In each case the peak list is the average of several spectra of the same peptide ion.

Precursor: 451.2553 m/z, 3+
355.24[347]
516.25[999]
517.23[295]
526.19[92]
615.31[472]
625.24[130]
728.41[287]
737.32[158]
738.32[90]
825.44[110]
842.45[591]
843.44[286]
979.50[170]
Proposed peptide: VLC(cam)HNLVDLLR [99%]
Formula: C59H102N18O16S | Calculated mass: 1350.7442 Da | Explained intensity: 86% | Backbone bonds with an ion: 5 of 10 | Stretches of unproven order: V1-C3, D8-R11
Marked peaks: y4 516.25 | y4 iso1 517.23 | y5 615.31 | y6 728.41 | b6 737.32 | b6 iso1 738.32 | y7-NH3 825.44 | y7 842.45 | y7 iso1 843.44 | y8 979.50

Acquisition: The sample is from Zea mays. Ions fragmented via HCD. Fragment m/z values are accurate only to about 0.5.